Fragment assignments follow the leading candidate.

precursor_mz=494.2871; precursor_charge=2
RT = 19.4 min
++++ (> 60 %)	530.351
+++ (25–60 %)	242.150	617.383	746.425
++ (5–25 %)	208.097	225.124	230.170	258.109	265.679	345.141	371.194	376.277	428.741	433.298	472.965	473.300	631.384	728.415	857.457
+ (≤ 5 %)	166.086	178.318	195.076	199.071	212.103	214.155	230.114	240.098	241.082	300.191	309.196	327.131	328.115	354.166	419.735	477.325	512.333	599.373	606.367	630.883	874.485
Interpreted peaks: 214.16 = a2, 225.12 = b2-17, 230.11 = internal-QE-28, 230.17 = intact tag, 240.10 = internal-QE-18, 242.15 = b2, 258.11 = internal-QE, 300.19 = y4-18^2+, 309.20 = y4^2+, 327.13 = internal-QES-18, 345.14 = internal-QES, 354.17 = b3-17, 371.19 = b3, 376.28 = y1, 428.74 = y6-18^2+, 433.30 = y2, 530.35 = y3, 599.37 = y4-18, 617.38 = y4, 728.42 = y5-18, 746.43 = y5, 857.46 = y6-17, 874.49 = y6
Proposed sequence: IQESPGK(tmt)
Estimated confidence: 99%
Modified residues: a TMT 6/10/11-plex tag on K7 | Precursor mass error: -0.3 ppm | Bond coverage: 6 of 6 | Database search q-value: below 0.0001 | Protein match: DNA replication licensing factor MCM2 (MCM2, P49736) | Precursor neutral mass: 986.560 Da | Order not shown by the fragments: none

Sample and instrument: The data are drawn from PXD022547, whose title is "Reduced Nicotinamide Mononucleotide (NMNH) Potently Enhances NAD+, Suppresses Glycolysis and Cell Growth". Source species: Homo sapiens. Protein digestion was performed with trypsin. Fragment spectra were generated by HCD and measured on Orbitrap Fusion Lumos.